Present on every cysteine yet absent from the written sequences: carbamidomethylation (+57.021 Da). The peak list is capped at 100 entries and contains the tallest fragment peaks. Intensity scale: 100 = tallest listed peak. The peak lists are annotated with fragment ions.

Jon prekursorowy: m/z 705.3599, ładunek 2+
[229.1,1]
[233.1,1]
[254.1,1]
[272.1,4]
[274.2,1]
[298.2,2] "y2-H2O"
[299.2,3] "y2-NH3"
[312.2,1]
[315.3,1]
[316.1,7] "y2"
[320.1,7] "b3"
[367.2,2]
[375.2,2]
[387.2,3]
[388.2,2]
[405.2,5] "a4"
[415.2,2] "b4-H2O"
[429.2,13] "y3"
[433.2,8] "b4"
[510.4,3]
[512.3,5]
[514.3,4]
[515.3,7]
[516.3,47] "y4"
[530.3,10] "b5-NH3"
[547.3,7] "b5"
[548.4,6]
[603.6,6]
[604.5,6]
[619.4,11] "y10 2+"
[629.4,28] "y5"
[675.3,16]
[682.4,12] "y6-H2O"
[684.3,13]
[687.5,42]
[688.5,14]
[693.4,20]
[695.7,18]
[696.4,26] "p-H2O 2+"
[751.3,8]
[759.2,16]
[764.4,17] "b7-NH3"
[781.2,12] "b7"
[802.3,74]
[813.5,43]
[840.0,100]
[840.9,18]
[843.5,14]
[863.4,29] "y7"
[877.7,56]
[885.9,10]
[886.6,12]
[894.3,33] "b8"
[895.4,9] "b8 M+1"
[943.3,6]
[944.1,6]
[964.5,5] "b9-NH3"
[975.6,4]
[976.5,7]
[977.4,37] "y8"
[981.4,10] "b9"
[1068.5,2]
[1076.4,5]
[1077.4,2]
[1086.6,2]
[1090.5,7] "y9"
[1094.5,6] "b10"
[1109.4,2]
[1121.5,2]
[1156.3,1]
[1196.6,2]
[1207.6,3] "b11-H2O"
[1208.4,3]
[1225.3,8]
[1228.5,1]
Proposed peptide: GDFLNYALSLMR[+10.0083]
Confidence: near certain, 99%
Modified residues: a heavy SILAC label on R12 | Molecular formula: C57[13C]6H98N12[15N]4O18S | Calculated monoisotopic mass: 1408.7048 Da | Mass error: +0.3 ppm | Explained intensity: 38% | Bonds covered: 8 of 11 | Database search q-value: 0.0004 | Protein: E3 ubiquitin-protein ligase UBR5 (UBR5, O95071) | Residues: 1915-1926 | Species: Homo sapiens | Neutral mass: 1408.705 Da | Order taken from the database: G1-D2, Y6-A7, M11-R12

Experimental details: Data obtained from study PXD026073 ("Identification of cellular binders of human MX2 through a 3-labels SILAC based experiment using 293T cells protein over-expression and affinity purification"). The sample material stems from Homo sapiens. The sample: strain: 293T; material: cell lysate; extract: streptavidin affinity purification. The protease here was trypsin. Instrument of acquisition: LTQ Orbitrap Velos. Fragment masses are of low resolution, good to about 0.5 m/z.